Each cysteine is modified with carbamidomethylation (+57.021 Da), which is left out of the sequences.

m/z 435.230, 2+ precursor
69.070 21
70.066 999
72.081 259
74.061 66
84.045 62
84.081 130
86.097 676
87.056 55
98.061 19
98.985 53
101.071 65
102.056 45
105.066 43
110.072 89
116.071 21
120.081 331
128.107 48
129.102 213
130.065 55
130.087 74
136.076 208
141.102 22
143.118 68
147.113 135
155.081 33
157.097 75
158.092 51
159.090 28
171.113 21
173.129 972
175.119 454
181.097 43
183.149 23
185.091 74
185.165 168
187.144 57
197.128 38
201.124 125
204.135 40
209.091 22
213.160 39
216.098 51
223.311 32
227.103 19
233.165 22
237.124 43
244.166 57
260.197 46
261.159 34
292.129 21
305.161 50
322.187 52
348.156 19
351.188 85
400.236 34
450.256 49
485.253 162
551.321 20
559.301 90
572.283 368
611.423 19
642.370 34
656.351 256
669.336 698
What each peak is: 175.119 y1; 322.187 y2; 485.253 y3; 572.283 y4; 669.336 y5; 201.124 b2; 158.092 y1-17; 305.161 y2-17; 173.129 a2; 157.097 internal-PS-28; 185.091 internal-PS; 348.156 internal-PSY; 70.066 imm P; 86.097 imm L/I; 120.081 imm F; 136.076 imm Y
Putative peptide: SIPSYFR
ID confidence: confident, 98%
Chemical formula: C41H60N10O11
Explained intensity: 64%
Bonds covered: 5 of 6
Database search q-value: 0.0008
Source protein: Uncharacterized protein (BJF96_g1741, A0AA45AQG4)
Protein positions: 149-155
Observed mass: 868.445 Da
Residues the ladder does not order: S1-I2

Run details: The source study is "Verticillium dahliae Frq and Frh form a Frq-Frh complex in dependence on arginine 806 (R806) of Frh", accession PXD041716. Organism(s): Verticillium dahliae JR2. Recorded for this sample: strain: JR2; material: mycelium; medium: simulated xylem medium; time: 2 days; extract: GFP pull-down eluate. enzyme=trypsin. Instrument of acquisition: Q Exactive HF. The software merged each recognised isotope cluster into one peak at charge 1.